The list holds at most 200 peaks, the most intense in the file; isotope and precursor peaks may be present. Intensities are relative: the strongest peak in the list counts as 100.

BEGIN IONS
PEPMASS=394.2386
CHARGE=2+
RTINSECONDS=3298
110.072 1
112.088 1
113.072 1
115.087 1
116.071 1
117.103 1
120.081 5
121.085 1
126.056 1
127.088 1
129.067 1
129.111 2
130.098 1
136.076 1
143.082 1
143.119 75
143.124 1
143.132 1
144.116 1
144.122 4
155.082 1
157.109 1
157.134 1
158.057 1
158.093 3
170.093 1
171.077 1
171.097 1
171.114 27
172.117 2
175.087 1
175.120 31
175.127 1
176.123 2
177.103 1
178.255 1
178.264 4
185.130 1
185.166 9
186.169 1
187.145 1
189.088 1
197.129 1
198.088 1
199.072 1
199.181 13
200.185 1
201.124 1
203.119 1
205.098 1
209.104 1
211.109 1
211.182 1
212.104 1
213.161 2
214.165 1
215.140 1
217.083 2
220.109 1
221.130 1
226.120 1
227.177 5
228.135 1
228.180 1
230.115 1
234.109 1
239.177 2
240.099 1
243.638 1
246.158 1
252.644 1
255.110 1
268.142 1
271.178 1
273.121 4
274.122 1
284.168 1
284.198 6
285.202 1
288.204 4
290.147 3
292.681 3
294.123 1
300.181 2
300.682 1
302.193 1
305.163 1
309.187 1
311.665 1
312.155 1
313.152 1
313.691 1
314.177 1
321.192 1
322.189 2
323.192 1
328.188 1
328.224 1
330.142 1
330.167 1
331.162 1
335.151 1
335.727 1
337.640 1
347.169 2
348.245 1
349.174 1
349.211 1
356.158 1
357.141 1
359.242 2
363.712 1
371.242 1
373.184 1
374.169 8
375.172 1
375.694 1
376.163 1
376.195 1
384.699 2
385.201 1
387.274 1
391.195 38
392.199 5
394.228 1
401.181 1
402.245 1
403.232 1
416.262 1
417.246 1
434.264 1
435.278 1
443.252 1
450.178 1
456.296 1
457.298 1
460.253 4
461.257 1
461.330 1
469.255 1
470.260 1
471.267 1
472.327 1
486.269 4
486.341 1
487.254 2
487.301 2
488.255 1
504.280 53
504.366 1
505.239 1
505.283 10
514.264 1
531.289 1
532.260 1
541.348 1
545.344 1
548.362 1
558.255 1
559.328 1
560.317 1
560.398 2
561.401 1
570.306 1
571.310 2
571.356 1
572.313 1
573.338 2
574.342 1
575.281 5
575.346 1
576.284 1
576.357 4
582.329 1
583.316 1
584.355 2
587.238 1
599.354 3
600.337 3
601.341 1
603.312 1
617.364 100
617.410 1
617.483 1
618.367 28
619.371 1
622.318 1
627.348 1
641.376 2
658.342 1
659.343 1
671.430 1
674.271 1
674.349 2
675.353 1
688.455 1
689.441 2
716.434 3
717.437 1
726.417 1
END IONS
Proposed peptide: AVLLTDR
Match probability: 99%
Mods: none; Mass error: +3.4 ppm; Cleavages seen: 6 of 6; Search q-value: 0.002; Precursor neutral mass: 786.463 Da; Order not shown by the fragments: none
Marked peaks:
112.088 Imm-R-NH3
143.119 a2
157.109 y1-H2O
158.093 y1-NH3
171.114 b2
172.117 b2 isotope
175.120 y1
176.123 y1 isotope
185.166 internal VL-CO
186.169 internal VL-CO isotope
187.145 internal LT-CO
189.088 internal TD-CO
197.129 internal LT-H2O
199.072 internal TD-H2O
199.181 internal LL-CO
200.185 internal LL-CO isotope
213.161 internal VL
214.165 internal VL isotope
215.140 internal LT
217.083 internal TD
227.177 internal LL
228.180 internal LL isotope
243.638 y4-H2O++
252.644 y4++
273.121 y2-NH3
274.122 y2-NH3 isotope
284.198 b3
285.202 b3 isotope
290.147 y2
300.181 y5-H2O++
300.682 y5-H2O++ isotope
309.187 y5++
312.155 internal LTD-H2O
328.224 internal LLT
330.167 internal LTD
373.184 y3-H2O
374.169 y3-NH3
375.172 y3-NH3 isotope
391.195 y3
392.199 y3 isotope
443.252 internal LLTD
486.269 y4-H2O
487.254 y4-NH3
488.255 y4-NH3 isotope
504.280 y4
505.283 y4 isotope
599.354 y5-H2O
600.337 y5-NH3
601.341 y5-NH3 isotope
617.364 y5
618.367 y5 isotope
619.371 y5 2nd isotope
716.434 y6
717.437 y6 isotope

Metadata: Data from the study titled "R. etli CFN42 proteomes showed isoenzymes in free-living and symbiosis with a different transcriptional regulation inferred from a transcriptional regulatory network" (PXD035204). organism=Rhizobium etli CFN 42. Experimental condition: strain: CFN42; material: bacteroids from root nodules; setting: symbiosis with Phaseolus vulgaris; time: 18 days post-inoculation. The proteins underwent trypsin digestion. Data were collected with HCD fragmentation on LTQ.